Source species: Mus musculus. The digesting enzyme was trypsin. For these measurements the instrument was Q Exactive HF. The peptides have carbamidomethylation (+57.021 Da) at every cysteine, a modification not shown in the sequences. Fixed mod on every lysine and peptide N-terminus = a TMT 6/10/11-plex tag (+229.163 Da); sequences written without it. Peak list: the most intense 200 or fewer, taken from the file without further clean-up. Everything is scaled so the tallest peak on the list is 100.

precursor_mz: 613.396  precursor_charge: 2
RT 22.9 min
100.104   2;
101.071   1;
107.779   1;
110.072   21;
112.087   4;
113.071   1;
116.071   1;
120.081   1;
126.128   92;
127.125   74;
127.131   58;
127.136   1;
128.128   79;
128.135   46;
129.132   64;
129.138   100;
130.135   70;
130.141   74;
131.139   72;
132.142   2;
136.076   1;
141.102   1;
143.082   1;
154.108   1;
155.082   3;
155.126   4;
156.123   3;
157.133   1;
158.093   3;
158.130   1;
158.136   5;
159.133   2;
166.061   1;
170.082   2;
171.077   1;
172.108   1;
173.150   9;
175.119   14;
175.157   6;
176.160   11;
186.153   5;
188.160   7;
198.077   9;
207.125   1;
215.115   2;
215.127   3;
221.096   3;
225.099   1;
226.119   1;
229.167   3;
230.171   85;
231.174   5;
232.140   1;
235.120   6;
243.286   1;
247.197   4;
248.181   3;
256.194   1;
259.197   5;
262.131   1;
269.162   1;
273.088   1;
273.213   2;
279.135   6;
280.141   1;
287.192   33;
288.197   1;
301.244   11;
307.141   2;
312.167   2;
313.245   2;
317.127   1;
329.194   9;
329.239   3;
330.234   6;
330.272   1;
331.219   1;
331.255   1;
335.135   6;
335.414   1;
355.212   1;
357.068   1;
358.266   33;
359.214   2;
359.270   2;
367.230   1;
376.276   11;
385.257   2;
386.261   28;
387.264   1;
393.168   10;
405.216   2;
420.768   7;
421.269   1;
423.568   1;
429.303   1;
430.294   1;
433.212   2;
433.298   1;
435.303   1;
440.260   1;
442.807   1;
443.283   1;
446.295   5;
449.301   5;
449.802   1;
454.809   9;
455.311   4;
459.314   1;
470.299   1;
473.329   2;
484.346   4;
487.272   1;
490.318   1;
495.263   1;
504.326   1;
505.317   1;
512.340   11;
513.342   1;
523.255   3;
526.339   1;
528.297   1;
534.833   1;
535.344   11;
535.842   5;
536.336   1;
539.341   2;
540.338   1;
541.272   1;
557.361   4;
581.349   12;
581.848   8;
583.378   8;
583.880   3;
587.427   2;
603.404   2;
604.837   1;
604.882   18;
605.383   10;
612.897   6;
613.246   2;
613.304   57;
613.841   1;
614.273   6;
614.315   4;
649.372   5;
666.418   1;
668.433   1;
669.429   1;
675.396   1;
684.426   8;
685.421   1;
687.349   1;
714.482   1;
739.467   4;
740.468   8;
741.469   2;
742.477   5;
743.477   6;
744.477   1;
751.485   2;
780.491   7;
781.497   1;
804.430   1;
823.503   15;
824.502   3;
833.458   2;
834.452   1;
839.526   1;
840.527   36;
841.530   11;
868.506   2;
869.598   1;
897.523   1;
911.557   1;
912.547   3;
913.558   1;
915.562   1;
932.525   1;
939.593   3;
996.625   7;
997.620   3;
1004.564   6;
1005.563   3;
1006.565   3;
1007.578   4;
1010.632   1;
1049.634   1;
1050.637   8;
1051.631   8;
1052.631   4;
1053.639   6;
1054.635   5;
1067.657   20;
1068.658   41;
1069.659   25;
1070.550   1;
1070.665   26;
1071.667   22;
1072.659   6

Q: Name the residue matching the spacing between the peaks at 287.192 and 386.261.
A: Gap 99.069: valine (V), residue mass 99.068.

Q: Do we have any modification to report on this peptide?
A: Modifications to report: none.

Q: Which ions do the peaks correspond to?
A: 129.138 -> tag reporter | 126.128 -> tag reporter | 230.171 -> intact tag | 128.128 -> tag reporter | 127.125 -> tag reporter | 130.141 -> tag reporter | 131.139 -> tag reporter | 130.135 -> tag reporter | 129.132 -> tag reporter | 127.131 -> tag reporter | 128.135 -> tag reporter | 840.527 -> y6 | 287.192 -> b1 | 358.266 -> a2 | 386.261 -> b2 | 604.882 -> precursor-NH3++ | 823.503 -> y6-NH3 | 175.119 -> y1 | 512.340 -> a4 | 841.530 -> y6 iso1 | 605.383 -> precursor-NH3++ iso1 | 329.194 -> y3 | 420.768 -> y6++ | 743.477 -> y5 | 449.301 -> b5++ | 259.197 -> a1 | 231.174 -> intact tag iso1 | 112.087 -> immonium R-NH3 | 824.502 -> y6-NH3 iso1 | 158.093 -> y1-NH3 | 939.593 -> y7 | 312.167 -> y3-NH3 | 359.270 -> a2 iso1 | 132.142 -> tag reporter iso1 | 215.115 -> y2-NH3 | 513.342 -> a4 iso1 | 387.264 -> b2 iso1 | 449.802 -> b5++ iso1 | 421.269 -> y6++ iso1 | 540.338 -> b4 | 669.429 -> y4-NH3 | 744.477 -> y5 iso1 | 127.136 -> tag reporter | 526.339 -> b7++ | 666.418 -> internal PGKPG | 232.140 -> y2 | 288.197 -> b1 iso1 | 470.299 -> y7++

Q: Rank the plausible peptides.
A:
- GVPGKPGR 0.98

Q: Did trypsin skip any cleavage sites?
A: Missed sites: 0.

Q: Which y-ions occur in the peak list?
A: y1, y2, y3, y5, y6 and y7.

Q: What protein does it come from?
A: Putative glutathione-specific gamma-glutamylcyclotransferase 2 (Chac2, Q9CQG1), residues 41 to 48.